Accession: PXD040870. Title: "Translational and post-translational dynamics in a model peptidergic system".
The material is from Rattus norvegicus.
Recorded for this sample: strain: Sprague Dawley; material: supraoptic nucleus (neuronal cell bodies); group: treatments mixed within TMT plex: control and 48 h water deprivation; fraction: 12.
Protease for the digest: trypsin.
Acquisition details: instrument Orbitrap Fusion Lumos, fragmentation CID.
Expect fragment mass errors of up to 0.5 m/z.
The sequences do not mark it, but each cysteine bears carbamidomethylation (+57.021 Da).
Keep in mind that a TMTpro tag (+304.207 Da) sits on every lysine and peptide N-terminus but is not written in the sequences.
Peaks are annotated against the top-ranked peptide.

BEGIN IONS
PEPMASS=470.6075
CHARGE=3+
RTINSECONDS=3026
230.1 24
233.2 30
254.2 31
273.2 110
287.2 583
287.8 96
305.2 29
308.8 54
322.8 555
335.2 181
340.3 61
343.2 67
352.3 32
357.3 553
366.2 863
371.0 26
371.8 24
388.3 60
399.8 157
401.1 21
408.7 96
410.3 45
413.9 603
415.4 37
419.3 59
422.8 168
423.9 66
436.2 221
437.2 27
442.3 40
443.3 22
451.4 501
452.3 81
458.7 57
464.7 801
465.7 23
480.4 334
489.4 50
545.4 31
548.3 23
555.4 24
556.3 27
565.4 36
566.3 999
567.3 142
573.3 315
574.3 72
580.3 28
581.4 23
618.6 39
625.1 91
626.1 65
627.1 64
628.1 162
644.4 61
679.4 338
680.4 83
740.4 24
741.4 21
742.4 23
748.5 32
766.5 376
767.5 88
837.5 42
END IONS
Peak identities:
566.3	y2
366.2	b4^2
464.7	precursor-H2O^3
413.9	b5-H2O^2
287.2	b2^2
322.8	b3^2
357.3	b4-H2O^2
451.4	y1
766.5	y4
679.4	y3
480.4	b6^2
573.3	b2
436.2	b1
422.8	b5^2
567.3	y2+i
767.5	y4+i
680.4	y3+i
452.3	y1+i
574.3	b2+i
644.4	b3
419.3	y5^2
837.5	y5
545.4	a2
437.2	b1+i
548.3	y2-H2O
Leading candidate: MHASLDK - 99%
Elemental formula: C49[13C]14H106N12[15N]4O17S | Monoisotopic mass: 1408.7994 Da | Precursor error: +0.9 ppm | Intensity explained: 79% | Bond coverage: 6 of 6 | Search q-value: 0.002 | Precursor neutral mass: 1408.801 Da